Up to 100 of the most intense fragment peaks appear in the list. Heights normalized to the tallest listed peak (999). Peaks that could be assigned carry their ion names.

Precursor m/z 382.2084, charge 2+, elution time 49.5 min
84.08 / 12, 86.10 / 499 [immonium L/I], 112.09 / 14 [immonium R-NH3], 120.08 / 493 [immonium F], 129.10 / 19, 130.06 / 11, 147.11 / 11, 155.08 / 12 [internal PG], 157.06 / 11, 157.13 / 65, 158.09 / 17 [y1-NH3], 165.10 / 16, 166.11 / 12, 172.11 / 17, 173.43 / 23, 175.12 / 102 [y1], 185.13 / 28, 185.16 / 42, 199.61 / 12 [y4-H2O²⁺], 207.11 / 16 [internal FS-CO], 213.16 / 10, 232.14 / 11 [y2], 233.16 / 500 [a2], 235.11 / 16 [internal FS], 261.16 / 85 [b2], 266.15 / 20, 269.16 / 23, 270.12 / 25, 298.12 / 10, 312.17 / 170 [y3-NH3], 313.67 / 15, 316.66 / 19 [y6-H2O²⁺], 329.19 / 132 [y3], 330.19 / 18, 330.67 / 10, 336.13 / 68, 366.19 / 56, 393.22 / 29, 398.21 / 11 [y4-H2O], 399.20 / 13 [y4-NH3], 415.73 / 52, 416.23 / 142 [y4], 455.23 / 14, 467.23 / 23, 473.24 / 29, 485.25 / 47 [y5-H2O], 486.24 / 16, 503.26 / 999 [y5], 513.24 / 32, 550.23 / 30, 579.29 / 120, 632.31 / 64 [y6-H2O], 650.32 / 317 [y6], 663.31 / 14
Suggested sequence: LFSSPGR
Match confidence: confident, 99%
Calculated monoisotopic mass: 762.4024 Da
Precursor error: -0.2 ppm
Cleavages seen: 6 of 6
Residues whose order the peaks leave open: none

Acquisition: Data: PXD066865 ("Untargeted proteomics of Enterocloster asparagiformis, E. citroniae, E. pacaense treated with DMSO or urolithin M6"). Sample details: material: cell lysate; treatment: vehicle (DMSO); time: 4 h. Protein cleavage by trypsin. The instrument in this experiment was Orbitrap Fusion.